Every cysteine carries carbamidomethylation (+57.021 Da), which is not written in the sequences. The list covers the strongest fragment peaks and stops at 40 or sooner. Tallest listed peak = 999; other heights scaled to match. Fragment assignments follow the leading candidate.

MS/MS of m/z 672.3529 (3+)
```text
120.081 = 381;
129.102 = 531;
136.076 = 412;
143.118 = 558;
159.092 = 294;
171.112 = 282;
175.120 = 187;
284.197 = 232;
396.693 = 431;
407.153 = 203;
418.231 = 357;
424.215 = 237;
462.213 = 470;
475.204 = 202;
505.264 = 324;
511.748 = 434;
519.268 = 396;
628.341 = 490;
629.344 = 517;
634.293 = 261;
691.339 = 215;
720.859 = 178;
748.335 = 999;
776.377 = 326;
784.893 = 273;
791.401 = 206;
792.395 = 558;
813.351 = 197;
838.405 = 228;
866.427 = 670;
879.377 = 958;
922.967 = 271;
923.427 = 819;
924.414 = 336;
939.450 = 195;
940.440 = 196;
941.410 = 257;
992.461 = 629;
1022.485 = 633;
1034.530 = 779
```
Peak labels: y4 (418.231), y5 +S (505.264), y6 +W (691.339), y7 +F (838.405), y9 +PV (1034.530), y12++ +DYK (720.859), y13++ +Q (784.893), y14++ +Y (866.427), y15++ +I (922.967), b2 +GL (171.112), b3 +I (284.197), y1-H2O (129.102), y13-NH3++ (776.377), a2 (143.118), internal YQD (407.153), imm F (120.081), imm Y (136.076), imm W (159.092)
Call: GLIYQDYKPVFWSPSSK
P(correct): 90%
Mods: none
Calculated mass: 2014.0200 Da
Mass error: +8.4 ppm
Share of listed intensity explained: 40%
Backbone bonds with an ion: 9 of 16
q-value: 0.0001
Observed mass: 2014.037 Da
Order taken from the database: G1-L2, D6-K8, P9-V10, P14-K17
Apparently also in the isolation window: AHEHIFGMVLMNDWSAR (3+, m/z 671.98): y1 (175.120), b4 (475.204), y4 (519.268), y5 (634.293), y6 (748.335), y7 (879.377), y8 (992.461), b9 (1022.485)

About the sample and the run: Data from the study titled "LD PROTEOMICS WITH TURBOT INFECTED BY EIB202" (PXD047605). The specimen is from Scophthalmus maximus. Sample conditions: material: liver lipid droplets; time: 48 hours post-injection; treatment: PBS injection (control). For digestion, trypsin was used. The peptide ions were fragmented by HCD; the mass spectrometer was Q Exactive HF.